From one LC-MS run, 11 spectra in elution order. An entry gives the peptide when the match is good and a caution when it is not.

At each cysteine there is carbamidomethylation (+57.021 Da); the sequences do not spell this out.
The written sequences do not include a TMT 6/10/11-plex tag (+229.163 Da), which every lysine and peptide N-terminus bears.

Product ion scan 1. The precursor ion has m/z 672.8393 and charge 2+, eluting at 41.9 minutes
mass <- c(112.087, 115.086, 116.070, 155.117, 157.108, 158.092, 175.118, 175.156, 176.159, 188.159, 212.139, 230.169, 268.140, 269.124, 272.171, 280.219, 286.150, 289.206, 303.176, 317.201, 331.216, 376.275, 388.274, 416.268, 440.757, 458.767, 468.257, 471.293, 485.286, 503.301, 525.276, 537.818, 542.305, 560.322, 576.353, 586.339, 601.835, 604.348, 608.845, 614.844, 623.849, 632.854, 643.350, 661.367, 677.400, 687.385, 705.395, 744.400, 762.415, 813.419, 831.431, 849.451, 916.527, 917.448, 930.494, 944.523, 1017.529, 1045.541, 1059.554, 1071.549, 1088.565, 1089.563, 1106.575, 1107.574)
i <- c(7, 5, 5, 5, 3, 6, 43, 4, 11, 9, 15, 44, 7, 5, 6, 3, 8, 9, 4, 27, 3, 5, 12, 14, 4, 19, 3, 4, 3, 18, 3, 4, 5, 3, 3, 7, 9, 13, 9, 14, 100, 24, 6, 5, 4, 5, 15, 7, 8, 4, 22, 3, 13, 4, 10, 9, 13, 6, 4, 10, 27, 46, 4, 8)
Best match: SVSTTGS(+79.97)LQR
Match confidence: very strong, 99%
Molecular formula: C49[13C]4H95N15[15N]O22P; Matched intensity: 56%
Explained peaks:
623.849 precursor-98(2+)
230.169 intact tag
175.118 y1
317.201 b1
831.431 b7-98
503.301 b3
705.395 b5
416.268 b2
604.348 b4
388.274 a2
930.494 y9-98
944.523 b8-98
289.206 a1
286.150 y2-17
762.415 b6
744.400 b6-18
112.087 immonium R-17
586.339 b4-18
158.092 y1-17
643.350 y6-98
687.385 b5-18
542.305 y5-98
677.400 a5
303.176 y2
485.286 b3-18
157.108 y1-18
576.353 a4

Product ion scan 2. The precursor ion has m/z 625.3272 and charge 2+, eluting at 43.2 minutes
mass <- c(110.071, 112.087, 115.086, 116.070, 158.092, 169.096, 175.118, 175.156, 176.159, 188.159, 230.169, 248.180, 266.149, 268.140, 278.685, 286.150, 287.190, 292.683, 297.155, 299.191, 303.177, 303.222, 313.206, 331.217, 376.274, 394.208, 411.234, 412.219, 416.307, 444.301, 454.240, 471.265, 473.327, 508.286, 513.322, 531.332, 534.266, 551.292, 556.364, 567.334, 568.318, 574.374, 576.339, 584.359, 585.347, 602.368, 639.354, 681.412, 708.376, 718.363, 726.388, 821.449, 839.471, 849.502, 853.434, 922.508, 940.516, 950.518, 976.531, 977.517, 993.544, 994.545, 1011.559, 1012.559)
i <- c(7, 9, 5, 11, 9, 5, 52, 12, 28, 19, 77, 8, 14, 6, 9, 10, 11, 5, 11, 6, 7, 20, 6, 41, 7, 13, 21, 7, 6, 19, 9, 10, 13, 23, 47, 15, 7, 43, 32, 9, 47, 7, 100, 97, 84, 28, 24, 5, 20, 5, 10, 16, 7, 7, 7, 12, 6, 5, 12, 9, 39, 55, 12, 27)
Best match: TLS(+79.97)APPAQR
Match confidence: very strong, 99%
Molecular formula: C48[13C]4H90N14[15N]O18P; Matched intensity: 55%
Explained peaks:
576.339 precursor-98(2+)
584.359 b4-98
230.169 intact tag
175.118 y1
513.322 b3-98
568.318 y5
551.292 y5-17
331.217 b1
639.354 y6
411.234 y8-98(2+)
303.222 a1
708.376 y7-98
444.301 b2
266.149 int APP
394.208 int PPAQ
297.155 int PAQ
471.265 y4
286.150 y2-17
454.240 y4-17
112.087 immonium R-17
158.092 y1-17
849.502 b7-98
303.177 y2
416.307 a2
681.412 b5-98
169.096 int AP

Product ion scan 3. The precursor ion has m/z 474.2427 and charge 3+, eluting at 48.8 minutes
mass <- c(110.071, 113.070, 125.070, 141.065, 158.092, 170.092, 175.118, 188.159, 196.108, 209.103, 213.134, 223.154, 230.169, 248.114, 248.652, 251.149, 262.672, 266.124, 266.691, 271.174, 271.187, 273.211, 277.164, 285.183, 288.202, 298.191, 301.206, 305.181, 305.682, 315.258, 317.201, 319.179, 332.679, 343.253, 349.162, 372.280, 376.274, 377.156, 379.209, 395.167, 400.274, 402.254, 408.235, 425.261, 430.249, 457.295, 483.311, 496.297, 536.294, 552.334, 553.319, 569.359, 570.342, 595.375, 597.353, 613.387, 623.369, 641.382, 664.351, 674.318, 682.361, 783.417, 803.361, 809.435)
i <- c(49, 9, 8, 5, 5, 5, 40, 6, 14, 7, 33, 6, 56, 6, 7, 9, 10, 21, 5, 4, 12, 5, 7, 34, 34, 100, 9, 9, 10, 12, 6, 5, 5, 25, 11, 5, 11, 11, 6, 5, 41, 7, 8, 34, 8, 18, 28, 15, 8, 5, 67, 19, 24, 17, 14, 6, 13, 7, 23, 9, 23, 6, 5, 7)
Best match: LGT(+79.97)SAEGAHLR
Match confidence: moderate, 65%
Runners-up: LGTS(+79.97)AEGAHLR [very weak, 35%]
Explained peaks for the leading candidate:
553.319 y5
230.169 intact tag
110.071 immonium H
400.274 b2
175.118 y1
288.202 y2
425.261 y3
213.134 y3(2+)
483.311 b3-98
343.253 b1
570.342 b4-98
682.361 y6
664.351 y6-18
266.124 int GAH
496.297 y4
315.258 a1
251.149 int HL
536.294 y5-17
408.235 y3-17
277.164 y5(2+)
248.652 y4(2+)
209.103 int AH
641.382 b5-98
379.209 int GAHL
223.154 int HL-28
395.167 int EGAH
332.679 y6-18(2+)
158.092 y1-17
372.280 a2
271.174 y2-17

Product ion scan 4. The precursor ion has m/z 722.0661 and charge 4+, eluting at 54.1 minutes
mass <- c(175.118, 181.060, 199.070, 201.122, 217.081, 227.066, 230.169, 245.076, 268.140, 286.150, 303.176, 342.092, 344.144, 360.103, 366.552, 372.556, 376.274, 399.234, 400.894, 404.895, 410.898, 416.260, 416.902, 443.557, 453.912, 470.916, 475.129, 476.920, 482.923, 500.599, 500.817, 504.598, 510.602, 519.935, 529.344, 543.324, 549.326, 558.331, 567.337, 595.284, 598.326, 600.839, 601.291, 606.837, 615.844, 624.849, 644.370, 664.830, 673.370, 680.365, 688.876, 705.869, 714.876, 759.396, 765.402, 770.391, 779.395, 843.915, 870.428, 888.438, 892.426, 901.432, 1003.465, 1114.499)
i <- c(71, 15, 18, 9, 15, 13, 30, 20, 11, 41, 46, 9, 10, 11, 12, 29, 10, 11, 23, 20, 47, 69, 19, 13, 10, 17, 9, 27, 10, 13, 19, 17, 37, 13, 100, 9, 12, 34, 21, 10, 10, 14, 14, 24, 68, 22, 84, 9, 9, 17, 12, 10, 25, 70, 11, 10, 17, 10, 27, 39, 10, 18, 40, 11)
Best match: RKTSS(+79.97)DDES(+79.97)EEDEDDLLQR
Match confidence: weak, 55%
Runners-up: RKTS(+79.97)SDDES(+79.97)EEDEDDLLQR [very weak, 30%]; RKT(+79.97)SSDDES(+79.97)EEDEDDLLQR [very weak, 15%]
Explained peaks for the leading candidate:
529.344 y4
644.370 y5
175.118 y1
759.396 y6
416.260 y3
615.844 b7-98(2+)
303.176 y2
286.150 y2-17
1003.465 y8
888.438 y7
558.331 b6-98(2+)
230.169 intact tag
870.428 y7-18
245.076 int DE
500.817 b5-98(2+)
680.365 b8-98(2+)
217.081 int DE-28
227.066 int DE-18
443.557 b7(3+)
399.234 y3-17
1114.499 y9-18
360.103 int DDE
344.144 int DDL
664.830 b7(2+)
475.129 int DEDD
342.092 int DDE-18

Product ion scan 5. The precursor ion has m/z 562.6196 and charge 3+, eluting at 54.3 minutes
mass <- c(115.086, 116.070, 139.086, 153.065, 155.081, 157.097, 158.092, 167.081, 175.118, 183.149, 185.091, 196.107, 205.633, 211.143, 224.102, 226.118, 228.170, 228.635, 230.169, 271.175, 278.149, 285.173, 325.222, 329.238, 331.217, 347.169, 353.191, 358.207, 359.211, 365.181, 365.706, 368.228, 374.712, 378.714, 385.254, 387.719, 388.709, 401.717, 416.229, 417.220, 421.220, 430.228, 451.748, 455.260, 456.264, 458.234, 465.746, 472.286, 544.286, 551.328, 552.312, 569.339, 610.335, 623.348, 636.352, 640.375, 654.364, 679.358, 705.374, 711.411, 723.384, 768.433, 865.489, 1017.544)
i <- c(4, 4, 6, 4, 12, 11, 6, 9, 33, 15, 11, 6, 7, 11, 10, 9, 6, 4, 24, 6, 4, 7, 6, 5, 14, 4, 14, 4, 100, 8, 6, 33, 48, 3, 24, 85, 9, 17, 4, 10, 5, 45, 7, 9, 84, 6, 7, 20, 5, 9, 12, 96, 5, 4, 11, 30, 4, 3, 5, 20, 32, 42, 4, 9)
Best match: EPPTS(+79.97)PGAAPSPLR
Match confidence: very strong, 98%
Molecular formula: C68[13C]4H118N18[15N]O25P; Matched intensity: 65%
Explained peaks:
359.211 b1
569.339 y5
456.264 b2
768.433 y8
368.228 y3-17
175.118 y1
723.384 b5-98
640.375 y6
385.254 y3
230.169 intact tag
472.286 y4
711.411 y7
183.149 int PL-28
331.217 a1
155.081 int PG
552.312 y5-17
636.352 b4-18
211.143 int PL
157.097 int PS-28
185.091 int PS
551.328 y5-18
455.260 y4-17
167.081 int PS-18
226.118 int PGA
285.173 y5(2+)
271.175 y2-17
158.092 y1-17
654.364 b4
865.489 y9
623.348 y6-17

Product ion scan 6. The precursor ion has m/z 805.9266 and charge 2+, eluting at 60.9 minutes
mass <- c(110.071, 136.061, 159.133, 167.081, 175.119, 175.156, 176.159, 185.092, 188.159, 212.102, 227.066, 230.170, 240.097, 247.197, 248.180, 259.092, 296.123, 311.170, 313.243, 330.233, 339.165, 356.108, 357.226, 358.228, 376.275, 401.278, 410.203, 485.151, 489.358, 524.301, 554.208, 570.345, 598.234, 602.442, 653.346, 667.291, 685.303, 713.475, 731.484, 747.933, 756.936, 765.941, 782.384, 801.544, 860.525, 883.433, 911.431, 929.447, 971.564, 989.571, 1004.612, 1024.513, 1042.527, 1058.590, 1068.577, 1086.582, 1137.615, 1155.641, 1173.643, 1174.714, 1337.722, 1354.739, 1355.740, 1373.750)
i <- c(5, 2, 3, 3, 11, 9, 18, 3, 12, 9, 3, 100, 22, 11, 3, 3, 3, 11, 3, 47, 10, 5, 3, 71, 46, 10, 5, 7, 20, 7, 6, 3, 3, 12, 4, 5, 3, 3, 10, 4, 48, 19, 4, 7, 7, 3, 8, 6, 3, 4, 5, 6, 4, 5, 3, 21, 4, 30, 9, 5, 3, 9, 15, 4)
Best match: QPS(+79.97)EEEIIK
Match confidence: very strong, 99%
Molecular formula: C62[13C]8H118N13[15N]2O25P; Matched intensity: 58%
Explained peaks:
230.170 intact tag
358.228 b1
756.936 precursor-98(2+)
330.233 a1
376.275 y1
1155.641 y8-98
489.358 y2
602.442 y3
731.484 y4
911.431 b6-98
524.301 b3-98
860.525 y5
1024.513 b7-98
1058.590 y7-98
782.384 b5-98
653.346 b4-98
989.571 y6
971.564 y6-18
259.092 int EE
713.475 y4-18

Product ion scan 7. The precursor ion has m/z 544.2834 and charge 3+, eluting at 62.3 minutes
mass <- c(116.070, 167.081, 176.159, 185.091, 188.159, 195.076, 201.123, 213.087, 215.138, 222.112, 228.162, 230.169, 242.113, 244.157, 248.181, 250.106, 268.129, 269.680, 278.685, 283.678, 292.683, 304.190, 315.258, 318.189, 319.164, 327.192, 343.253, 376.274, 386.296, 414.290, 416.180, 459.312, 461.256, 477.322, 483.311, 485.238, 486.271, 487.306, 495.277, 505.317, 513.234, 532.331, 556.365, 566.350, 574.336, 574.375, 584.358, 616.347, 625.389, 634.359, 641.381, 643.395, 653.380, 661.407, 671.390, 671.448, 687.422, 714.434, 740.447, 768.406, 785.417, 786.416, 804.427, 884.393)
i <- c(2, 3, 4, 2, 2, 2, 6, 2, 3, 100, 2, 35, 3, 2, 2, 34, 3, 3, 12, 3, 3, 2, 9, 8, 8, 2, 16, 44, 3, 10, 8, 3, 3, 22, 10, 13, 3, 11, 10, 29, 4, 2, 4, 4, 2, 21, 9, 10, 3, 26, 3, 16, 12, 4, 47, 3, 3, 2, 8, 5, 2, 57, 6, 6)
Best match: LAS(+79.97)TSDIEEK
Match confidence: moderate, 80%
Runners-up: LAST(+79.97)SDIEEK [very weak, 15%]
Explained peaks for the leading candidate:
786.416 b6-98
671.390 b5-98
376.274 y1
230.169 intact tag
505.317 y2
634.359 y3
343.253 b1
487.306 y2-18
616.347 y3-18
414.290 b2
483.311 b3-98
584.358 b4-98
315.258 a1
884.393 b6
386.296 a2
244.157 y2-18(2+)

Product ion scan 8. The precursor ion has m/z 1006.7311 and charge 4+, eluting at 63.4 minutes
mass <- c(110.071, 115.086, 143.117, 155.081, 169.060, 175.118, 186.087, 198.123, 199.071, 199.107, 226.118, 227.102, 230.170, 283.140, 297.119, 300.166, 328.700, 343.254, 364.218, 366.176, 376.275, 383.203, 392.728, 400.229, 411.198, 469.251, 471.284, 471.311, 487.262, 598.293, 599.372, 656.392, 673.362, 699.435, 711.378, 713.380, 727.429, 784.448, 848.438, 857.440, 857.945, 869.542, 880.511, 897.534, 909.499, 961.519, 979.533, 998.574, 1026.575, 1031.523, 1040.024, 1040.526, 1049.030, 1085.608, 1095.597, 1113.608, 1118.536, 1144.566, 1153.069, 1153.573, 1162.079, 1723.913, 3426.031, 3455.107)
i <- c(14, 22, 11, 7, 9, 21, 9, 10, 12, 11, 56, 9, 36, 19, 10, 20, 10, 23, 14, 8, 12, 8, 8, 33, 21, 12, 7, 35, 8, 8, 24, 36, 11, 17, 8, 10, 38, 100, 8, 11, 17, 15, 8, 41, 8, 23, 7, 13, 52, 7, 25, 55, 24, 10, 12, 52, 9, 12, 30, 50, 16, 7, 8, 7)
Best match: LQQGAGLES(+79.97)PQGQPEPGAASPQRQQDLHLES(+79.97)PQR
Match confidence: moderate, 70%
Runners-up: LQQGAGLESPQGQPEPGAAS(+79.97)PQRQQDLHLES(+79.97)PQR [very weak, 30%]
Explained peaks for the leading candidate:
784.448 b6
226.118 int PQ
1026.575 b8
897.534 b7
727.429 b5
656.392 b4
230.170 intact tag
471.311 b2
400.229 y3
1049.030 y19-98(2+)
599.372 b3
961.519 y8-98
343.254 b1
411.198 int PQGQ
175.118 y1
283.140 int PQG
699.435 a5
857.945 y14-98(2+)+i
1162.079 y21-98(2+)
869.542 a7
110.071 immonium H
1095.597 b9-98
469.251 y4-98
199.107 int PE-28
857.440 y14-98(2+)
198.123 int PQ-28
186.087 int QG
227.102 int PE
711.378 y6-98
848.438 y7-98
366.176 int DLH
383.203 y3-17
598.293 y5-98
880.511 b7-17
155.081 int PG

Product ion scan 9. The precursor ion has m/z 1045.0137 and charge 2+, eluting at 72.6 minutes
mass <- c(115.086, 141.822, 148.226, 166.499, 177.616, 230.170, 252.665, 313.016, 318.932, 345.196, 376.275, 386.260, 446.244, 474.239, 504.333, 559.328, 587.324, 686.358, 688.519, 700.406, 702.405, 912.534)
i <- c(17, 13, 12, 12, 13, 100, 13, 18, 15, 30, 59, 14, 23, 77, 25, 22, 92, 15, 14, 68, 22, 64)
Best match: DEILPTT(+79.97)PIS(+79.97)EQK
Match confidence: moderate, 80%
Runners-up: DEILPT(+79.97)TPIS(+79.97)EQK [very weak, 20%]
Explained peaks for the leading candidate:
230.170 intact tag
587.324 b3
474.239 b2
700.406 b4
912.534 y6-98
376.275 y1
345.196 b1
504.333 y2
446.244 a2
559.328 a3

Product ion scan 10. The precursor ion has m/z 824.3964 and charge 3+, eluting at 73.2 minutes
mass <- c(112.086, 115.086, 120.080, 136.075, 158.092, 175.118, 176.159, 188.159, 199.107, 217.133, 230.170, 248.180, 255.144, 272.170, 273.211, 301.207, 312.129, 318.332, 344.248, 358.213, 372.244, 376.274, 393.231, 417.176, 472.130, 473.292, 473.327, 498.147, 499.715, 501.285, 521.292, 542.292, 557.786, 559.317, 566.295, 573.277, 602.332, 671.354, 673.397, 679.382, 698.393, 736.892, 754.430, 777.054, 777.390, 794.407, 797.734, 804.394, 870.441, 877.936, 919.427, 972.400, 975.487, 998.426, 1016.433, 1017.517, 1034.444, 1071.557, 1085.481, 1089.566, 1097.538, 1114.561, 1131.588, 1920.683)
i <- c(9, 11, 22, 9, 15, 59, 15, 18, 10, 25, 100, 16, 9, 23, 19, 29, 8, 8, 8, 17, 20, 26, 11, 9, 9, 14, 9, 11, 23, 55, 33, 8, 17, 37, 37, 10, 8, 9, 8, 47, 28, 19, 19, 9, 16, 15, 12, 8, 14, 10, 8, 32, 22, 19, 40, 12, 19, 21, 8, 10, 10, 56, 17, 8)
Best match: AAETS(+79.97)DDDLIPFGDRPTVSR
Match confidence: strong, 95%
Molecular formula: C99[13C]4H165N27[15N]O40P; Matched intensity: 60%
Explained peaks:
230.170 intact tag
175.118 y1
1114.561 y10-17
501.285 b3
679.382 y12(2+)
1016.433 b8-98
559.317 y5
566.295 y10(2+)
301.207 b1
698.393 y6-17
120.080 immonium F
372.244 b2
273.211 a1
736.892 y13(2+)
1131.588 y10
358.213 y6(2+)
557.786 y10-17(2+)
794.407 y14(2+)
158.092 y1-17
870.441 y8-17
473.292 a3
1017.517 y9-17
199.107 int PT
573.277 int PFGDR
671.354 b5-98
417.176 int PFGD
112.086 immonium R-17
602.332 b4
344.248 a2
542.292 y5-17

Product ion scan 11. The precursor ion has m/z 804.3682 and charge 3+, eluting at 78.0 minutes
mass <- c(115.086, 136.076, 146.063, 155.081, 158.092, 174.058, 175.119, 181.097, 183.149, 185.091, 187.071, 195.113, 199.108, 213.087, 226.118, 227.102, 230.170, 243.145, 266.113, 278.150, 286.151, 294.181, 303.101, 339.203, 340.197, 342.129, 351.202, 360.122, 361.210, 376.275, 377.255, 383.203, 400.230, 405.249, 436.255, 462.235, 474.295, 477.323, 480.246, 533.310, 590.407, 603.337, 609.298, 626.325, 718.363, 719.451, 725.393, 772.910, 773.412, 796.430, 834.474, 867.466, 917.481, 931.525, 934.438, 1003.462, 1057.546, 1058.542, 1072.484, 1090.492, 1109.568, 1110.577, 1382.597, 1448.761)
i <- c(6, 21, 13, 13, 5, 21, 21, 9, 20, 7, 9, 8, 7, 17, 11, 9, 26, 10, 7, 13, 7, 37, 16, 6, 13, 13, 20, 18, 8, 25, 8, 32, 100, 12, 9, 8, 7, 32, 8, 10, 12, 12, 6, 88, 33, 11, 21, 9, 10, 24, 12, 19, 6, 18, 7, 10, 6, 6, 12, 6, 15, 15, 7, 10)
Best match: MLEDSES(+79.97)SYEPDELTK
Match confidence: weak, 55%
Runners-up: MLEDSESS(+79.97)YEPDELTK [very weak, 35%]
Explained peaks for the leading candidate:
718.363 b4
477.323 y2
230.170 intact tag
376.275 y1
136.076 immonium Y
931.525 y6
342.129 int EPD
834.474 y5
603.337 b3
590.407 y3
719.451 y4
1003.462 b7-98
361.210 b1
474.295 b2
1382.597 b10-98
934.438 b6
1090.492 b8-98

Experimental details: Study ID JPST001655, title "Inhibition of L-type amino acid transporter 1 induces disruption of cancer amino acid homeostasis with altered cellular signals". The sample material stems from Homo sapiens. Sample conditions: material: biliary tract cancer cells; strain: KKU-055; time: 30 min; extract: Fe(III)-IMAC phosphopeptide enrichment. The peptides come from proteins digested with trypsin. For these measurements the instrument was Q Exactive.